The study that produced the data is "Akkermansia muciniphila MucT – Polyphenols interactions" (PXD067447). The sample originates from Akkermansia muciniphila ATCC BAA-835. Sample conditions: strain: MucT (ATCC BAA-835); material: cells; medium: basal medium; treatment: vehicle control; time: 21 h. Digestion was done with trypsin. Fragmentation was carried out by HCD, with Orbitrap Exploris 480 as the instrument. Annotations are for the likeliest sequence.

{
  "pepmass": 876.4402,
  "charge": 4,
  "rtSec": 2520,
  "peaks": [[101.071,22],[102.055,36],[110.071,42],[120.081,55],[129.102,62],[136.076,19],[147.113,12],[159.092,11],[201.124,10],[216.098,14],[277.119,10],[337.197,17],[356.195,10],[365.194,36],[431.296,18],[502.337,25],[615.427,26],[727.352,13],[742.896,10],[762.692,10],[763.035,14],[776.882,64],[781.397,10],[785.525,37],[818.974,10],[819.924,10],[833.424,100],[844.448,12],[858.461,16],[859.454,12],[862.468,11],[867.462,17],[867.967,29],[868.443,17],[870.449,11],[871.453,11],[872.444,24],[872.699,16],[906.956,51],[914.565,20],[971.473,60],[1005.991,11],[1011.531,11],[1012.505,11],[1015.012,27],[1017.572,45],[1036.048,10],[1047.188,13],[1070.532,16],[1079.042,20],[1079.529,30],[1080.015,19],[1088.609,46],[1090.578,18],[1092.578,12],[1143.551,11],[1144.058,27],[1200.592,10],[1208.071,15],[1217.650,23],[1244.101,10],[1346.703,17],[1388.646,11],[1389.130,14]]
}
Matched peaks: 147.113 y1 +K | 431.296 y4 +GKV | 502.337 y5 +A | 615.427 y6 +L | 785.525 y8 +GI | 914.565 y9 +E | 1017.572 y10 +C | 1088.609 y11 +A | 1217.650 y12 +E | 1346.703 y13 +E | 781.397 y15(2+) +SQ | 365.194 b4 | 727.352 b14(2+) | 776.882 b15(2+) +V | 833.424 b16(2+) +I | 906.956 b17(2+) +F | 971.473 b18(2+) +E | 1015.012 b19(2+) +S | 1079.042 b20(2+) +Q | 1143.551 b21(2+) +E | 762.692 b21(3+) | 1208.071 b22(2+) +E | 129.102 y1-18 | 1005.991 b19-18(2+) | 101.071 a2 | 337.197 a4 | 216.098 int SQ | 277.119 int FE | 102.055 immonium E | 110.071 immonium H | 120.081 immonium F | 1144.058 b21(2+) isotope
Best match: AGVHPNMMSFRGPAVIFESQEEACEGILAGKVK (prob. 99%)
Modifications: none
Calculated mass: 3501.7207 Da
Intensity explained: 68%
Bond coverage: 17 of 32
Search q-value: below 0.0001
From protein: Dihydroxy-acid dehydratase (ilvD, B2UR52)
Location: 393-425
Species: Akkermansia muciniphila
Precursor neutral mass: 3501.732 Da